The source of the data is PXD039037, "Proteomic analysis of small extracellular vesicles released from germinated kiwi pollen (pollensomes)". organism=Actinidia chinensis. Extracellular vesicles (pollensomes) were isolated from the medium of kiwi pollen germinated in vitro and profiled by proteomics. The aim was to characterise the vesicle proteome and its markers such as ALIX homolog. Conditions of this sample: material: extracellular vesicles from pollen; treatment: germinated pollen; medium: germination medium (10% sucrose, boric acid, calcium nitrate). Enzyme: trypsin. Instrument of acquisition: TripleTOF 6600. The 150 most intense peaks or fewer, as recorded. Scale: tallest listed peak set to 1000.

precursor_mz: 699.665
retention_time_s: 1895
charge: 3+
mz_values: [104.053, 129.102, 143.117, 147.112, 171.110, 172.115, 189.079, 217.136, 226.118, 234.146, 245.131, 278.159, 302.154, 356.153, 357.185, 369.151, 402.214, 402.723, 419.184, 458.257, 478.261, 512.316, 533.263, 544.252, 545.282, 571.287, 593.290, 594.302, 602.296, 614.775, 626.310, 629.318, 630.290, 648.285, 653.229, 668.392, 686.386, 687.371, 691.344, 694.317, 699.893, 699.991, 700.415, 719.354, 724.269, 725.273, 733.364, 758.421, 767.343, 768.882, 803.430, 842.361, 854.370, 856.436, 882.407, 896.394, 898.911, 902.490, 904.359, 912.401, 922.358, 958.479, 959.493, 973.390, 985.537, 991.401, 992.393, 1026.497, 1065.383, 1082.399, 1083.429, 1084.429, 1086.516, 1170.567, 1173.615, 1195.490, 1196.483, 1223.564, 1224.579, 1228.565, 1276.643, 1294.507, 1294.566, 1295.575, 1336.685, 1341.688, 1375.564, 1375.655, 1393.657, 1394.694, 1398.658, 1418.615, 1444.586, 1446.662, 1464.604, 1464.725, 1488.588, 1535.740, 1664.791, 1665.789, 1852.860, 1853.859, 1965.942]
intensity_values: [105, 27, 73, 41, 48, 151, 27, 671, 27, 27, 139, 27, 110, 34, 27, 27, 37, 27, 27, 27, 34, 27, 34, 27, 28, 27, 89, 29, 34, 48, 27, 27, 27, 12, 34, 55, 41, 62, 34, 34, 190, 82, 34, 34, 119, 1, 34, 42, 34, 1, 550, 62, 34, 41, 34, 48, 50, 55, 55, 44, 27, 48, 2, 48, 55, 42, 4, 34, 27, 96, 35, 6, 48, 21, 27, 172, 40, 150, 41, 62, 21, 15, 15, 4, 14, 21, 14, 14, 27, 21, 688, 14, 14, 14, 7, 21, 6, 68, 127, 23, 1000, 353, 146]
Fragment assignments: y1-H2O = 129.102; y1 = 147.112; y7++ = 402.214; internal-PTC[Carbamidomethyl]LV = 571.287; y5 = 593.290; b5 = 653.229; y12++ = 687.371; b6 = 724.269; b6 M+1 = 725.273; y7 = 803.430; y8 = 902.490; b8-H2O = 904.359; b8 = 922.358; b9 = 1082.399; b10 = 1195.490; b10 M+1 = 1196.483; y11 = 1276.643; b11 = 1294.566; b11 M+1 = 1295.575
Putative peptide: HC[Carbamidomethyl]PEEAPTC[Carbamidomethyl]LVPLPEGYK
Confidence in the match: near certain
Chemical formula: C92H141N23O29S2
Monoisotopic mass: 2095.9707 Da
Share of listed intensity explained: 19%
Bond coverage: 9 of 17
Taxon: Actinidia chinensis
Order not fixed by the main ion series: H1-E5, P12-L13, P14-Y17